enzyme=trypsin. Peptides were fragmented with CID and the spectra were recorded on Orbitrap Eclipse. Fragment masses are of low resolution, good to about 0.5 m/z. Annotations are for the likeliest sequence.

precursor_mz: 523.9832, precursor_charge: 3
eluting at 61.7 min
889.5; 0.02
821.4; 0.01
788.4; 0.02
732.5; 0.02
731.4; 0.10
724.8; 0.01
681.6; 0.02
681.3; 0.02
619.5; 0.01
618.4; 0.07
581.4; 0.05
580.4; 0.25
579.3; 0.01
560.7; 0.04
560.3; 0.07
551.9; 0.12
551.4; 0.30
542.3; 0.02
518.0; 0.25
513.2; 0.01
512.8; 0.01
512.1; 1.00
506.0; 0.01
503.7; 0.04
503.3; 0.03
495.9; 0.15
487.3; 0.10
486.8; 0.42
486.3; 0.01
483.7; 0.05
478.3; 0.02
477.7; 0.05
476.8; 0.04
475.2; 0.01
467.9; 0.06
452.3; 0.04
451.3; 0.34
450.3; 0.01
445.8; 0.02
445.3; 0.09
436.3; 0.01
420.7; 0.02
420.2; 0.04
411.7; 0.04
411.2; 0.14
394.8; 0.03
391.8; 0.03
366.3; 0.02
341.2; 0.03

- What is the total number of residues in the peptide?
  Number of residues: 9.

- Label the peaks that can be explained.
  451.3 [y1 +K(+304.21)], 580.4 [y2 +E], 341.2 [y3++ +T], 391.8 [y4++ +T], 476.8 [y6++ +IG], 618.4 [b3 +(+304.21)-DVV], 731.4 [b4 +I], 366.3 [b4++], 788.4 [b5 +G], 394.8 [b5++], 889.5 [b6 +T], 445.3 [b6++], 495.9 [b7++ +T], 560.3 [b8++ +E], 411.2 [y5-H2O++], 486.8 [b7-H2O++], 551.4 [b8-H2O++], 452.3 [y1 isotope], 581.4 [y2 isotope], 619.5 [b3 isotope], 732.5 [b4 isotope]

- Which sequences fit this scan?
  {"(+304.21)-DVVIGTTEK(+304.21)": 0.99}